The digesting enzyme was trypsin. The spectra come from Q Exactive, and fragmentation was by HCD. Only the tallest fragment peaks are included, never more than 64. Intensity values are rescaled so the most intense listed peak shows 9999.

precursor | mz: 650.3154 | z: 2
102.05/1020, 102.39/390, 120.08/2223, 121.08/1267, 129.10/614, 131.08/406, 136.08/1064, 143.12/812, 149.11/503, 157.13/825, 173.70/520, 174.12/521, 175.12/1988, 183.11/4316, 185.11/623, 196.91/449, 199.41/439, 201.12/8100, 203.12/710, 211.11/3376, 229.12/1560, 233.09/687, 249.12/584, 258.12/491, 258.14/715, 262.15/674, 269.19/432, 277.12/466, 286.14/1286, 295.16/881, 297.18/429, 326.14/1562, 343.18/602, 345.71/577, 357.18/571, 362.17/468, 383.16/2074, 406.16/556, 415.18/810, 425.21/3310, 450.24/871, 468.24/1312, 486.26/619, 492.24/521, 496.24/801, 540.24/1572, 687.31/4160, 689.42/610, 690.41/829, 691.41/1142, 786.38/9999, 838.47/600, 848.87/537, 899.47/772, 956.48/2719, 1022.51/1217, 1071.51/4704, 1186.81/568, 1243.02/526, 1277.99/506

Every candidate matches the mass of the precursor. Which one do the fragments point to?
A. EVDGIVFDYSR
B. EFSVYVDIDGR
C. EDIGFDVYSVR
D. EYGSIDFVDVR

EVDGIVFDYSR, listed as A. How many b and y ions does each candidate match? 11 for A, 2 for B, 2 for C and 1 for D.

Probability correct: 99%
Peaks accounted for:
ion	m/z
a1	102.05
Imm-F	120.08
Imm-Y	136.08
y1	175.12
a2	201.12
b2-H2O	211.11
b2	229.12
y2	262.15
internal DGI	286.14
b3-H2O	326.14
internal VFD	362.17
b4-H2O	383.16
y3	425.21
y7^2	450.24
b5-H2O	496.24
y4	540.24
y5	687.31
y6	786.38
y7	899.47
y8	956.48
y9	1071.51